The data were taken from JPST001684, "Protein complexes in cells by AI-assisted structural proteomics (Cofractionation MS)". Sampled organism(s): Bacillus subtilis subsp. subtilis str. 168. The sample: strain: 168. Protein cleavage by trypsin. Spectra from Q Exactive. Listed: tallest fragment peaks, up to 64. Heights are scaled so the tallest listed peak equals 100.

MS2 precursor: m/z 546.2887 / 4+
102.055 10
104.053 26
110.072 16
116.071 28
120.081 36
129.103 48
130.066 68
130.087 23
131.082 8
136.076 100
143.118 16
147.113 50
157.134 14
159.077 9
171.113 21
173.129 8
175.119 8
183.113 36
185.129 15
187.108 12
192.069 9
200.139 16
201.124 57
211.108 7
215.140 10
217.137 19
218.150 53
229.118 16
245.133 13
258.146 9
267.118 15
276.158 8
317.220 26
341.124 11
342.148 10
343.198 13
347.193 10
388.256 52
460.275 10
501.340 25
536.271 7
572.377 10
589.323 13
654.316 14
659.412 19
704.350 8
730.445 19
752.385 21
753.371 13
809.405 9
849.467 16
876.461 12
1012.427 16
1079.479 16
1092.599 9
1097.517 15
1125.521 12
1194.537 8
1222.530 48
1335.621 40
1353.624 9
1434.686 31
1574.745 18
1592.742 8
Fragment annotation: 147.11 [y1 +K] | 218.15 [y2 +A] | 317.22 [y3 +V] | 388.26 [y4 +A] | 501.34 [y5 +L] | 572.38 [y6 +A] | 659.41 [y7 +S] | 730.45 [y8 +A] | 229.12 [b2 +EV] | 1353.62 [b11] | 129.10 [y1-H2O] | 130.09 [y1-NH3] | 200.14 [y2-H2O] | 211.11 [b2-H2O] | 342.15 [b3-H2O] | 1079.48 [b9-H2O] | 1222.53 [b10-H2O] | 1335.62 [b11-H2O] | 1434.69 [b12-H2O] | 753.37 [b13-H2O^2] | 1592.74 [b14-H2O] | 102.06 [a1] | 201.12 [a2] | 131.08 [AS-CO internal] | 143.12 [VA-CO internal] | 157.13 [AL-CO internal] | 159.08 [AS internal] | 171.11 [VA internal] | 185.13 [AL internal] | 258.15 [VAS internal] | 343.20 [ASAL internal] | 104.05 [immonium M] | 110.07 [immonium H] | 136.08 [immonium Y]
Peptide call: EVMYQTAHHE(+14.02)LVASALAVAK - moderate
Observed mass: 2181.126 Da